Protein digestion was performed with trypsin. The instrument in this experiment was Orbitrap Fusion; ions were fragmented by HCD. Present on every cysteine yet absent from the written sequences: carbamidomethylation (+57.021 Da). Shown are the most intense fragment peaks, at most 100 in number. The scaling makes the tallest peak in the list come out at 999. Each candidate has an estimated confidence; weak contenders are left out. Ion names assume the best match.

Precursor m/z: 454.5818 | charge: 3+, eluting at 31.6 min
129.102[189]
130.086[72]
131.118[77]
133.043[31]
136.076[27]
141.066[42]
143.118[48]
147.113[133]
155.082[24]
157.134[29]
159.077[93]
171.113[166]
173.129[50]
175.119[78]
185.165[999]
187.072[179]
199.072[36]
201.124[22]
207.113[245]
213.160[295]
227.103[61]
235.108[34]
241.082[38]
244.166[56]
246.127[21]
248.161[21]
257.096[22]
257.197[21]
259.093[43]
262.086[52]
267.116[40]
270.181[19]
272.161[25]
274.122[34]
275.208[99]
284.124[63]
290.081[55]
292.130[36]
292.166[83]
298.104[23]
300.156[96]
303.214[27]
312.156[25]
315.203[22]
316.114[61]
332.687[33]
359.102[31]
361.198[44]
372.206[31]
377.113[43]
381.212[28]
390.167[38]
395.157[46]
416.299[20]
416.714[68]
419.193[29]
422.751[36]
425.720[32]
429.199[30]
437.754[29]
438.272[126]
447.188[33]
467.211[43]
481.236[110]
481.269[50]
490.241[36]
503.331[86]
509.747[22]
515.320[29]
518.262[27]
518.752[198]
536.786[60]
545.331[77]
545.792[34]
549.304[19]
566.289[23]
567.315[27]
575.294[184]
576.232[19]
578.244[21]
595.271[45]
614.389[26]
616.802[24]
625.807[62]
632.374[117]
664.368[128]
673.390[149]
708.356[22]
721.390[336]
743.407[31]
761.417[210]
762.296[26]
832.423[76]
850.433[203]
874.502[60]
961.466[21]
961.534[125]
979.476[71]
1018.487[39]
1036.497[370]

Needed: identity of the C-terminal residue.
That is lysine (K).

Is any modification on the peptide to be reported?
No modification to report.

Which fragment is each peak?
m/z 185.165: a(2)
m/z 1036.497: y(9)
m/z 721.390: y(6)
m/z 213.160: b(2)
m/z 850.433: y(7)
m/z 518.752: y(9)^2
m/z 129.102: y(1)-18
m/z 575.294: y(10)^2
m/z 187.072: internal-GE
m/z 171.113: internal-LG
m/z 147.113: y(1)
m/z 664.368: y(5)
m/z 438.272: y(3)
m/z 481.236: y(8)-18^2
m/z 275.208: y(2)
m/z 300.156: internal-LGE
m/z 159.077: internal-GE-28
m/z 292.166: internal-YK
m/z 832.423: y(7)-18
m/z 130.086: y(1)-17
m/z 979.476: y(8)
m/z 416.714: y(7)-18^2
m/z 284.124: internal-EGP
m/z 227.103: internal-PE
m/z 316.114: internal-GEE
m/z 143.118: internal-LG-28
m/z 361.198: y(6)^2
m/z 259.093: internal-EE
m/z 1018.487: y(9)-18
m/z 241.082: internal-EE-18
m/z 390.167: internal-PEY
m/z 490.241: y(8)^2
m/z 447.188: internal-GPEY
m/z 332.687: y(5)^2
m/z 425.720: y(7)^2
m/z 429.199: internal-LGEE
m/z 518.262: internal-PEYK
m/z 136.076: imm. Y
m/z 567.315: y(4)
m/z 155.082: internal-GP
m/z 566.289: y(10)-18^2
m/z 298.104: internal-GEE-18
m/z 509.747: y(9)-18^2
m/z 961.466: y(8)-18
m/z 257.197: y(2)-18
m/z 270.181: internal-VLG
m/z 549.304: y(4)-18

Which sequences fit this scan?
LVLGEEGPEYKK (confident)
Probable co-eluting peptide: LCESIEESIKR, 3+, precursor 455.23. Ions: y(1) 175.119, b(2) 274.122, y(2) 303.214, y(3) 416.299, y(4) 503.331, y(5) 632.374, y(6) 761.417, y(7) 874.502, y(8) 961.534